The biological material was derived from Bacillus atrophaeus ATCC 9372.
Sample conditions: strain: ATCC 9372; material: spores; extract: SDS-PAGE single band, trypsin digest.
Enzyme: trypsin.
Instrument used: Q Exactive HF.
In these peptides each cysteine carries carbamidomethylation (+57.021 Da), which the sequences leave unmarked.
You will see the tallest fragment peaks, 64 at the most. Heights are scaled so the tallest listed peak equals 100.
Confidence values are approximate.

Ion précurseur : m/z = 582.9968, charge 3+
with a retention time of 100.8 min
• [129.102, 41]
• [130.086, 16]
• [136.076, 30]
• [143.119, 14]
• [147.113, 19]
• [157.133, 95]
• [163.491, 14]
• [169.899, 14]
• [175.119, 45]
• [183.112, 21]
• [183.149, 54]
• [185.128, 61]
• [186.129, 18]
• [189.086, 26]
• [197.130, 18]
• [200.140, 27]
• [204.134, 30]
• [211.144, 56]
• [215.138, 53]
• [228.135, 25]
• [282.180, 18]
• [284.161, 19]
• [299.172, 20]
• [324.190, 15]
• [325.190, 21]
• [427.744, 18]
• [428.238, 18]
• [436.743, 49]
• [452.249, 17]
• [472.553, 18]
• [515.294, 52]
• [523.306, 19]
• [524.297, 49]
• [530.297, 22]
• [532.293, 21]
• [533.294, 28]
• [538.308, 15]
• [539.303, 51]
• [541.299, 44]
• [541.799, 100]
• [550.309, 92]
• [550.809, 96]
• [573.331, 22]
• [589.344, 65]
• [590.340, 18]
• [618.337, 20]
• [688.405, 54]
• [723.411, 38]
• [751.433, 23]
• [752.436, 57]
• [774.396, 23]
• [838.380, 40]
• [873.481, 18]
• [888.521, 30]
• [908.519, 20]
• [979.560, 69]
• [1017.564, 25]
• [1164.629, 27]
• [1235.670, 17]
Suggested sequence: TSLPLAFETVVGAGTKR
Confidence in the match: high
Molecular formula: C78H131N21O24; From protein: YfkD-like protein (BATR1942_01575, A0ABM5LTW2); Protein positions: 173-189; Taxon: Bacillus atrophaeus; Precursor neutral mass: 1745.969 Da
Explained peaks:
175.119	y1
189.086	b2
228.135	int VGA
282.180	int PLA
284.161	b3-18
515.294	y5-17
589.344	y6
618.337	y12^2
688.405	y7
723.411	y14^2
888.521	y9
1017.564	y10
1164.629	y11
1235.670	y12